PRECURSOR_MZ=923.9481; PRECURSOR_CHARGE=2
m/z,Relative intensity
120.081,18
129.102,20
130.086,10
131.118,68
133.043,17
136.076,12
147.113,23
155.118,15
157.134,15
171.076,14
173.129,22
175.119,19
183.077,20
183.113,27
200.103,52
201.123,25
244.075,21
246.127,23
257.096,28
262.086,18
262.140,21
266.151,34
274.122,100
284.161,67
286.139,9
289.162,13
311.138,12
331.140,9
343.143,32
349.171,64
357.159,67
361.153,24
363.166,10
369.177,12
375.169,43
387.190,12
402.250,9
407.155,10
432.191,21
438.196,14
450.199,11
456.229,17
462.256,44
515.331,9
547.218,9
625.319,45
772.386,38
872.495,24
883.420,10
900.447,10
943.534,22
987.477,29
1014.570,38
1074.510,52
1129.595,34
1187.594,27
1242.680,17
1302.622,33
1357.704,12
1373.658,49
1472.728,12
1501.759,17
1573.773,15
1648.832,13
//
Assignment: IC(+57.02)TVADLSSQFYLSDK
Reliability: secure, 99%
Mods: carbamidomethylation on C2
Precursor mass error: -0.1 ppm
Matched intensity: 64%
Backbone bonds with an ion: 14 of 15
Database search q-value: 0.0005
Measured neutral mass: 1845.882 Da
Peak identities:
- b2, 274.122
- b3-H2O, 357.159
- y3, 349.171
- y9, 1074.510
- y12, 1373.658
- y5, 625.319
- y4, 462.256
- b3, 375.169
- y6, 772.386
- y11, 1302.622
- int. C(+57.02)TV-H2O, 343.143
- y8, 987.477
- int. TV-H2O, 183.113
- y10, 1187.594
- int. TV, 201.123
- int. C(+57.02)TV, 361.153
- a2, 246.127
- y1, 147.113
- int. TV-CO, 173.129
- y2, 262.140
- int. C(+57.02)TVA, 432.191
- int. C(+57.02)T-H2O, 244.075
- y1-H2O, 129.102
- imm F, 120.081
- int. C(+57.02)T, 262.086
- imm C(cam), 133.043
- b4-H2O, 456.229
- y14, 1573.773
- y13, 1472.728
- int. FY, 311.138
- int. TVAD, 387.190
- imm Y, 136.076
- int. SSQF, 450.199
- y1-NH3, 130.086
- y7-NH3, 883.420
- int. SQF, 363.166
- y7, 900.447
- int. VAD, 286.139

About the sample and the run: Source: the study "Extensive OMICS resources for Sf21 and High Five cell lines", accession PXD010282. Species in the dataset: Spodoptera frugiperda and Trichoplusia ni. The sample: strain: Sf21; material: cells; extract: tryptic peptides, high pH reversed-phase prefractionated; method: MaxQuant Andromeda peak list, HCD FTMS. Protease for the digest: trypsin. Processing: isotope clusters collapsed and converted to charge 1; other peaks left as measured.